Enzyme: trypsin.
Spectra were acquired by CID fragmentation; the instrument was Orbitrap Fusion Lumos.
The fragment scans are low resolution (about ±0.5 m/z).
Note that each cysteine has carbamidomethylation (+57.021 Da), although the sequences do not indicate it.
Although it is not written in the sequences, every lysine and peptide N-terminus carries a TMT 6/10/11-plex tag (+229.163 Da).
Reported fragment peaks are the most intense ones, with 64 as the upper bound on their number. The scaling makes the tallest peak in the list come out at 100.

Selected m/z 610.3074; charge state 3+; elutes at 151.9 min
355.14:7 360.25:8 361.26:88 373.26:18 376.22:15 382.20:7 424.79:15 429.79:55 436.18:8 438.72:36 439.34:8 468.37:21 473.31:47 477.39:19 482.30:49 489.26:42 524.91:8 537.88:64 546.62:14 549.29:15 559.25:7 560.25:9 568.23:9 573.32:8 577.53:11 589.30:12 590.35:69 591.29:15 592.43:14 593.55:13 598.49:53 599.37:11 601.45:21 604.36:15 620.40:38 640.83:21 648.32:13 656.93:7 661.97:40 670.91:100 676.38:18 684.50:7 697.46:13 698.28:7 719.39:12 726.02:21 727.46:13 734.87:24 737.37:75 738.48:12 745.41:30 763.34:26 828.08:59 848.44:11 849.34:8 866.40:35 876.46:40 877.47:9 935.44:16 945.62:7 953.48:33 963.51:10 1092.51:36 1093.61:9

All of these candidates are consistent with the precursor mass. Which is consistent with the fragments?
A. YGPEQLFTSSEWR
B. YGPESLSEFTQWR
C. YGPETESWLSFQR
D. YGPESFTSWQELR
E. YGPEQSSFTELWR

B, that is, YGPESLSEFTQWR.

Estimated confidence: secure, 99%
Explained peaks:
  361.26 y2
  489.26 y3
  590.35 y4
  737.37 y5
  866.40 y6
  953.48 y7
  477.39 y7^2+
  577.53 y9^2+
  676.38 b4
  763.34 b5
  382.20 b5^2+
  876.46 b6
  438.72 b6^2+
  963.51 b7
  482.30 b7^2+
  1092.51 b8
  620.40 b9^2+
  670.91 b10^2+
  734.87 b11^2+
  828.08 b12^2+
  573.32 y4-NH3
  468.37 y7-H2O^2+
  524.91 y8-H2O^2+
  745.41 b5-H2O
  429.79 b6-H2O^2+
  945.62 b7-H2O
  473.31 b7-H2O^2+
  537.88 b8-H2O^2+
  661.97 b10-H2O^2+
  726.02 b11-H2O^2+
  648.32 a4
  848.44 y6-H2O or a6
  604.36 prec-H2O^3+
  591.29 y4 13C
  738.48 y5 13C
  877.47 b6 13C
  1093.61 b8 13C